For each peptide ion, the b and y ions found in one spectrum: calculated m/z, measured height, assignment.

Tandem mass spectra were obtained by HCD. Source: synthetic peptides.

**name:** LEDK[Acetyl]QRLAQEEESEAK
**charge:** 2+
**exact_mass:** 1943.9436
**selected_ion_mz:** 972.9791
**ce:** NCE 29
147.113 = 39 "y1"
218.150 = 100 "y2"
243.134 = 10 "b2"
347.193 = 20 "y3"
358.161 = 4 "b3"
434.225 = 61 "y4"
528.266 = 5 "b4"
562.807 = 10 "b9^2"
563.267 = 27 "y5"
627.328 = 13 "b10^2"
656.325 = 3 "b5"
691.849 = 24 "b11^2"
692.310 = 25 "y6"
756.370 = 23 "b12^2"
794.402 = 95 "y13^2"
799.886 = 15 "b13^2"
812.426 = 28 "b6"
821.352 = 16 "y7"
851.916 = 67 "y14^2"
864.408 = 11 "b14^2"
899.926 = 15 "b15^2"
916.437 = 14 "y15^2"
925.510 = 26 "b7"
949.411 = 13 "y8"
996.547 = 45 "b8"
1020.448 = 15 "y9"
1124.606 = 38 "b9"
1133.532 = 6 "y10"
1253.648 = 32 "b10"
1289.633 = 4 "y11"
1382.691 = 32 "b11"
1511.734 = 48 "b12"
1598.766 = 15 "b13"
1727.808 = 43 "b14"
1798.845 = 16 "b15"

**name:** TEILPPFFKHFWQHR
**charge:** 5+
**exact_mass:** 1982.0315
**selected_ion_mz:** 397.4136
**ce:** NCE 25
175.119 = 10 "y1"
231.098 = 69 "b2"
312.178 = 11 "y2"
344.182 = 71 "b3"
387.196 = 11 "y5^2"
395.874 = 10 "y8^3"
440.236 = 13 "y3"
444.896 = 17 "y9^3"
455.725 = 22 "y6^2"
457.266 = 23 "b4"
477.247 = 100 "y10^3"
509.598 = 46 "y11^3"
519.773 = 15 "y7^2"
593.307 = 37 "y8^2"
626.316 = 21 "y4"
666.841 = 37 "y9^2"
715.367 = 25 "y10^2"
773.384 = 17 "y5"
910.443 = 12 "y6"